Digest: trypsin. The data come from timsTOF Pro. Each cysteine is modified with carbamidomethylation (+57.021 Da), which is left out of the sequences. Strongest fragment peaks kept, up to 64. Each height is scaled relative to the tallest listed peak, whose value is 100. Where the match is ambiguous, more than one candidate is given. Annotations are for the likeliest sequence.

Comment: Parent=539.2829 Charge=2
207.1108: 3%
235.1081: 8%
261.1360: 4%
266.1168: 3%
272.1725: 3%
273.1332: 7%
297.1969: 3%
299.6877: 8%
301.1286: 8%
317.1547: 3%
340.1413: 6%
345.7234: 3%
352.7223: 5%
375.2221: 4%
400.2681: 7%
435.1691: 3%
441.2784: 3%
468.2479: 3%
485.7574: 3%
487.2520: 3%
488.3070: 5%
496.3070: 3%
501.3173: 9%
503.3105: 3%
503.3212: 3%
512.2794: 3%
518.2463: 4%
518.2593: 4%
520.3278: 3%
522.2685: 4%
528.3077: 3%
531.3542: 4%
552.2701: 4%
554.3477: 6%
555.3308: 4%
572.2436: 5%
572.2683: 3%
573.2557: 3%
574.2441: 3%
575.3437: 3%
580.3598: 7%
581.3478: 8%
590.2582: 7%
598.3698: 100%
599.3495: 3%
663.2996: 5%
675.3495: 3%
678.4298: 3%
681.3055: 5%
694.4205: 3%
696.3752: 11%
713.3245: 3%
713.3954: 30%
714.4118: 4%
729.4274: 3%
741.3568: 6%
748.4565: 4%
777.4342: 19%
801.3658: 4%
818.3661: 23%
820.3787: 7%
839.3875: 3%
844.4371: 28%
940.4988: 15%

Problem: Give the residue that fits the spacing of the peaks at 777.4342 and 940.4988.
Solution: The gap amounts to 163.0646; the matching residue is tyrosine (Y) at residue mass 163.0633.

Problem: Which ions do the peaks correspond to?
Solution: y3 +DIK = 375.2221, y4 +L = 488.3070, y5 +S = 575.3437, y7 +TT = 777.4342, y8 +Y = 940.4988, b2 +HY = 301.1286, b5 +TTS = 590.2582, b7 +LD = 818.3661, b5-18 = 572.2436, a2 = 273.1332

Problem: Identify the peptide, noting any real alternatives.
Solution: HYTTSLDIK - confident

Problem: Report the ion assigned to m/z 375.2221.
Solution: m/z: 375.2221 | Ion: y3 | Description: the last 3 residues (DIK), charge 1+

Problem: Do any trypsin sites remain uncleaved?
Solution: Missed sites: 0.

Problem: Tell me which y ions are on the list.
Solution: y3, y4, y5, y7 and y8.